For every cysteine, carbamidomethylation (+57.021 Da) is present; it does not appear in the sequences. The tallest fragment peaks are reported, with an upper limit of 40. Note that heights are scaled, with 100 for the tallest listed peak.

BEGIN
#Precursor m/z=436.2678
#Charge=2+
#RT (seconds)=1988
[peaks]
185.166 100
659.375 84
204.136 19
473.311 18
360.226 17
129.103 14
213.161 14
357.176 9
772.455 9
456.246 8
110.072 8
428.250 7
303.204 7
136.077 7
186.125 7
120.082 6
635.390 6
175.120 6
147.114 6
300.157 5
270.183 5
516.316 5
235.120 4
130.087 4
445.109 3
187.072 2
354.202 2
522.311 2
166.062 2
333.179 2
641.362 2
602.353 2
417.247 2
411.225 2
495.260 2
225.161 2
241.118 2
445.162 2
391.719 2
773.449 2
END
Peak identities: 129.103 y1-H2O | 130.087 y1-NH3 | 147.114 y1 | 185.166 a2 | 186.125 y2-H2O | 187.072 internal-GE | 204.136 y2 | 213.161 b2 | 270.183 b3 | 300.157 internal-IGE | 303.204 y3 | 357.176 internal-GELG | 360.226 y4 | 473.311 y5 | 602.353 y6 | 641.362 y7-H2O | 659.375 y7 | 772.455 y8
What it could be: {"VIGELGVGK": "confident"}
Error: +4.1 ppm
Share of listed intensity explained: 80%
From protein: Ras-related protein Rab-32 (RAB32, Q13637)
Position in protein: 30-38

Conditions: Source species: Homo sapiens. Fragmentation by HCD.